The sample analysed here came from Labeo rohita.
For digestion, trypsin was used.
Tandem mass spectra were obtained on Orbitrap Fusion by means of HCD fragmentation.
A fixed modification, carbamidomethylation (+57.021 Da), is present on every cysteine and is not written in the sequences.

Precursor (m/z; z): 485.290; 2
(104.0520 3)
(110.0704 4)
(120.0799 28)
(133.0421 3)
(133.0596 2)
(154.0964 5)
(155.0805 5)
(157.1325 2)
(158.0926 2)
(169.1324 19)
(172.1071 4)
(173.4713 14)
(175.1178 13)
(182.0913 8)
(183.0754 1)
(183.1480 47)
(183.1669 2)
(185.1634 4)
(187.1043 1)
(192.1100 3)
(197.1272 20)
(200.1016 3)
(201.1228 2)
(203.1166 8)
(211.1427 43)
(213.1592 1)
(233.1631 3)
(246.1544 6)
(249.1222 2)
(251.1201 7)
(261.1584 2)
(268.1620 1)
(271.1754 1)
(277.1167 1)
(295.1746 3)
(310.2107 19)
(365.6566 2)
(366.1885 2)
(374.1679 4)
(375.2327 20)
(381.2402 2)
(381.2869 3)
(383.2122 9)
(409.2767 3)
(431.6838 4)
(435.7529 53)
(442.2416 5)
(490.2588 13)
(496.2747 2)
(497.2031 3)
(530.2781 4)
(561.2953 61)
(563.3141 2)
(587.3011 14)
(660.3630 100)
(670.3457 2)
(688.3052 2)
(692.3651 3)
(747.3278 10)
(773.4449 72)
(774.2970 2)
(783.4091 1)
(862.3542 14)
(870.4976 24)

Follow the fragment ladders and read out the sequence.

At charge 2+, a precursor m/z of 485.290 gives a neutral mass of 968.565 Da.

y series (read from the C-terminus; start 19.018, water plus a proton):
y1 175.1178: +156.1000 = R
y3 375.2327: +200.1149 = a gap that fits L/I + S, or T + V (order open)
y4 490.2588: +115.0261 = D
y5 561.2953: +71.0365 = A
y6 660.3630: +99.0677 = V
y7 773.4449: +113.0819 = L/I
y8 870.4976: +97.0527 = P
Delta mass, final y ion to intact peptide (MH+): 99.08 = V

b ladder from the N-terminus, baseline proton = 1.007:
b2 197.1272: +196.1199 = a gap that fits P + V (order open)
b3 310.2107: +113.0835 = L/I
b4 409.2767: +99.0660 = V

What the steps support is VPLVAD<200.1149>R; they leave the rest open. L is written for L/I.

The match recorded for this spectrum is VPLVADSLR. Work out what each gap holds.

- SL: calculated 200.116, observed 200.1149
Calculated mass 968.565 Da; observed 968.565 Da.

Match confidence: 0.99
Ions assigned:
| m/z | ion |
|---|---|
| 158.0926 | y1-NH3 |
| 169.1324 | a2 |
| 175.1178 | y1 |
| 183.1480 | internal PL-CO |
| 185.1634 | internal LV-CO |
| 197.1272 | b2 |
| 201.1228 | internal SL |
| 211.1427 | internal PL |
| 213.1592 | internal LV |
| 271.1754 | y2-NH3 |
| 310.2107 | b3 |
| 375.2327 | y3 |
| 409.2767 | b4 |
| 435.7529 | y8++ |
| 490.2588 | y4 |
| 496.2747 | internal PLVAD |
| 561.2953 | y5 |
| 660.3630 | y6 |
| 773.4449 | y7 |
| 870.4976 | y8 |
Likely interfering peptide: QAIFMDCGFHAR [z=3] - b2 200.1016, y2 246.1544, y3 383.2122, y4 530.2781, y5 587.3011, y6 747.3278, y7 862.3542